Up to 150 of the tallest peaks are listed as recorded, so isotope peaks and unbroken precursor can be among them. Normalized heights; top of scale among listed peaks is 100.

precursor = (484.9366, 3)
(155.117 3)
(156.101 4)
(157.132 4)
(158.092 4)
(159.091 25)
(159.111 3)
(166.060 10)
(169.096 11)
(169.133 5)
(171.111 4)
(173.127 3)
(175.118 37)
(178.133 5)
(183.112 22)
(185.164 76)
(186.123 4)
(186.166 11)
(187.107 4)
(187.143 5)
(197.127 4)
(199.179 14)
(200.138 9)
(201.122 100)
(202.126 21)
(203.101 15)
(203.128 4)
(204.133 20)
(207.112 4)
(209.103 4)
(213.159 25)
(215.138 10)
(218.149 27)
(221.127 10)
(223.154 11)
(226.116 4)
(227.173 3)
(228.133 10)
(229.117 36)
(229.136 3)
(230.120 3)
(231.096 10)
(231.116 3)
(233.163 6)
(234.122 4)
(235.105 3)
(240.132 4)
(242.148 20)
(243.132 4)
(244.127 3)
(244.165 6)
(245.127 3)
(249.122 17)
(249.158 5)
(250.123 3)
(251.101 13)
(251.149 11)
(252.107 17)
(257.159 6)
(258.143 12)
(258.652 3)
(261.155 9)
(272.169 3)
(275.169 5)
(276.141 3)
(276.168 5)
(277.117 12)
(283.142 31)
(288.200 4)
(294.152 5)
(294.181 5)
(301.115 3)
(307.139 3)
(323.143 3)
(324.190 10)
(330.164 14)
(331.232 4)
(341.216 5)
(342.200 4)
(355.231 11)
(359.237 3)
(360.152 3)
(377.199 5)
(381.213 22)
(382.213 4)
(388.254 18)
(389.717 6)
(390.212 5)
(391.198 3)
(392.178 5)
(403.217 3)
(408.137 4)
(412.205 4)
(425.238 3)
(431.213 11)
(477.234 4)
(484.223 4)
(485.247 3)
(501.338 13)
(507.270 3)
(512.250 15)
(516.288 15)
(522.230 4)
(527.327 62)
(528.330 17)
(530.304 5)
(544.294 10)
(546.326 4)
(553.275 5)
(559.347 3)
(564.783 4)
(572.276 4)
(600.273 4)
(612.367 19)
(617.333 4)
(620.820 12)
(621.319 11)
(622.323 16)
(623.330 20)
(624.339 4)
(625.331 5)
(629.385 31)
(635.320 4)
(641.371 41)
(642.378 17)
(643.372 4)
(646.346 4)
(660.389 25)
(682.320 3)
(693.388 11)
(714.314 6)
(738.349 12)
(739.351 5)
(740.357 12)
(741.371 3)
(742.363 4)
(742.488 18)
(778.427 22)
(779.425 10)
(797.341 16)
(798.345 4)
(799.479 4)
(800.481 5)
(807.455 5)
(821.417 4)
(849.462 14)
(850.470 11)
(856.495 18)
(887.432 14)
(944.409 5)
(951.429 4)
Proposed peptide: VILDYAHNPAAIR
Reliability: confident
Theoretical neutral mass: 1451.7885 Da | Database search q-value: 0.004
Fragment annotation: 175.118 [y1]; 288.200 [y2]; 359.237 [y3]; 527.327 [y5]; 641.371 [y6]; 778.427 [y7]; 389.717 [y7(2+)]; 849.462 [y8]; 425.238 [y8(2+)]; 620.820 [y11(2+)]; 213.159 [b2]; 158.092 [y1-17]; 185.164 [a2]; 240.132 [internal-PAA]; 323.143 [internal-AHN]; 342.200 [internal-ILD]; 392.178 [internal-LDY]; 186.166 [a2+i]; 528.330 [y5+i]; 621.319 [y11(2+)+i]; 642.378 [y6+i]; 779.425 [y7+i]; 850.470 [y8+i]

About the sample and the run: Digestion of the proteins employed trypsin. The peptides were measured on Q Exactive.